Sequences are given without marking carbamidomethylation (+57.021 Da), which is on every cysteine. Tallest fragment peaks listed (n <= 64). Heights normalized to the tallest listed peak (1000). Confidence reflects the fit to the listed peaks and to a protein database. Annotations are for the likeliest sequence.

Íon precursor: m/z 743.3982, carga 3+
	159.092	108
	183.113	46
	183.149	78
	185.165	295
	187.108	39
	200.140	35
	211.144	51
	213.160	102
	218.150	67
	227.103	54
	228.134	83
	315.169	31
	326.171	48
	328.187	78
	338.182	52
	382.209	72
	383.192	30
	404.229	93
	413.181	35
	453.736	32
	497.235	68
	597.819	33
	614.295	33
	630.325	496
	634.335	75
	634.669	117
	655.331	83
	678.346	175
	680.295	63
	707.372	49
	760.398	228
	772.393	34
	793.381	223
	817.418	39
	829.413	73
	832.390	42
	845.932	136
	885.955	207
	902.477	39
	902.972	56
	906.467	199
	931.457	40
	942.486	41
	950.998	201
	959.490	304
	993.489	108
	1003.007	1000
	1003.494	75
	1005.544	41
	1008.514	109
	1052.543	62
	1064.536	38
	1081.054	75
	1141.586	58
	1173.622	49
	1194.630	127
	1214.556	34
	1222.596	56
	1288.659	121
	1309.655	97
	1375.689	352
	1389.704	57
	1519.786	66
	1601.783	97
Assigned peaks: 185.165 a(2), 213.160 b(2), 326.171 int. IDP, 328.187 b(3), 338.182 y(2), 382.209 int. PLGN, 383.192 int. DPLG, 597.819 y(10)^2, 614.295 y(4), 634.335 y(17)^3, 634.669 y(17)^3 13C, 655.331 y(11)^2, 760.398 y(13)^2, 817.418 y(14)^2, 845.932 y(15)^2, 902.477 y(16)^2, 902.972 y(16)^2 13C, 942.486 y(17)-NH3^2, 950.998 y(17)^2, 1008.514 y(18)^2, 1194.630 y(10), 1309.655 y(11), 1519.786 y(13)
Proposed peptide: VIDPLGNPLDGKGPIQFEYR
Reliability: almost certain
Modified residues: none
Chemical formula: C102H158N26O30
Calculated monoisotopic mass: 2227.1637 Da
Precursor mass error: +4.1 ppm
Residues the ladder does not order: V1-I2, P8-L9, G11-Q16, F17-E18, Y19-R20
Probable second peptide in the scan: HEEINGLLVGTASLDPESFAK [z=3] - 218.150 y(2), 678.346 y(6), 793.381 b(7), 906.467 b(8), 993.489 y(9), 1005.544 b(9), 1222.596 y(12)

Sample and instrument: Organism(s): Aquifex aeolicus. Experimental condition: strain: VF5; material: cells; medium: SME mineral medium with H2/CO2 and thiosulfate; time: late exponential phase; extract: soluble fraction. Digestion protease: trypsin. Acquired on Q Exactive with HCD.